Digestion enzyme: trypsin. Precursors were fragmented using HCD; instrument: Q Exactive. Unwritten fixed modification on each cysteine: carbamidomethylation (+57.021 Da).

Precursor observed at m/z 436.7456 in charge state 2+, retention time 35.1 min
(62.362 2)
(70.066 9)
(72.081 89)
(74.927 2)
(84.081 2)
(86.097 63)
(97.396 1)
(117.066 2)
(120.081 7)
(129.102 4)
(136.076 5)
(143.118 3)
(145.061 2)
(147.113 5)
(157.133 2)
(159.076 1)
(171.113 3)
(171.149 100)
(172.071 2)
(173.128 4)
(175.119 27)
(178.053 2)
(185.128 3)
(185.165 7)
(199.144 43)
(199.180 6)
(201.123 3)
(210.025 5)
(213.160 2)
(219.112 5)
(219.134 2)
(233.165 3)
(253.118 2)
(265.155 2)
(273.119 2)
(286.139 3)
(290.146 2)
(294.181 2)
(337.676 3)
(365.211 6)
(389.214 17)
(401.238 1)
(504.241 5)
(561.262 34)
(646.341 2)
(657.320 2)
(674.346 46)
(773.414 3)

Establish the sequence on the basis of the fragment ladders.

The precursor, m/z 436.7456 with charge state 2+, has neutral mass 871.477 Da.

Reading from the C-terminal end, the y series starts at water plus a proton (19.018):
y1 175.119: +156.101 = R
y2 290.146: +115.027 = D
y3 389.214: +99.068 = V
y4 504.241: +115.027 = D
y5 561.262: +57.021 = G
y6 674.346: +113.084 = L/I
y7 773.414: +99.068 = V
Gap from the last y ion to MH+: 99.07 = V

Spectrum assigned to VVIGDVDR (calc. 871.476 Da). The mass differences alone cannot distinguish L from I.

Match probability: 0.99
Annotation: [(175.12, "y1 +R"), (290.15, "y2 +D"), (389.21, "y3 +V"), (504.24, "y4 +D"), (561.26, "y5 +G"), (674.35, "y6 +I"), (337.68, "y6 2+"), (773.41, "y7 +V"), (199.14, "b2 +VV"), (273.12, "y2-NH3"), (657.32, "y6-NH3"), (171.15, "a2"), (143.12, "internal IG-CO"), (171.11, "internal IG"), (185.17, "internal VI-CO"), (213.16, "internal VI"), (286.14, "internal IGD"), (72.08, "imm(V)"), (86.10, "imm(L/I)")]